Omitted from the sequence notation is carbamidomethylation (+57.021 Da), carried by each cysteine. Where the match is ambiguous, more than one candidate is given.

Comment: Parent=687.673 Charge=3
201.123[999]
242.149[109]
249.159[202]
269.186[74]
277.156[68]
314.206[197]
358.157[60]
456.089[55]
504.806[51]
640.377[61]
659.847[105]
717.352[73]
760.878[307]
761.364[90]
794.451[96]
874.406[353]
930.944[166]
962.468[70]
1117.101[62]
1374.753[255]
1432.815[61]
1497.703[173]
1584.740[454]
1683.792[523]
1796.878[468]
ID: SLLYSDITRPGGNM[+15.9949]YTTR 90%
Formula: C88H141N25O30S; Calculated mass: 2059.9997 Da; Share of listed intensity explained: 72%
Assigned peaks: 201.123 = b2; 249.159 = internal LY-CO; 277.156 = internal LY; 314.206 = b3; 761.364 = b14 2+; 874.406 = y15 2+; 930.944 = y16 2+; 1497.703 = y13; 1584.740 = y14; 1683.792 = y15-CH4SO; 1796.878 = y16-CH4SO

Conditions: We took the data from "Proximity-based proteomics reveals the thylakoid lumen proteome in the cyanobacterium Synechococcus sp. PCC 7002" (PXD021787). Species listed for the study: Synechococcus sp. and Picosynechococcus sp. PCC 7002. APEX2 proximity labelling was used to map the thylakoid lumen proteome of the cyanobacterium Synechococcus sp. PCC 7002. Biotinylated proteins from cells expressing lumen-targeted PsbU-APEX2 were compared with those from cells expressing cytoplasmic GFP-APEX2 (two independent samples each) by label-free proteomics. Sample conditions: strain: PCC 7002; material: cells; medium: A+ medium, 37 °C, continuous light; treatment: biotin-phenol 2.5 mM 30 min then H2O2 10 mM 1 min (APEX2 labelling); extract: streptavidin enrichment of biotinylated proteins, on-bead trypsin digest. The digestion used trypsin. Mass spectrometer used: Q Exactive HF-X. Fragment peaks have been charge-reduced to 1+ wherever their charge could be determined.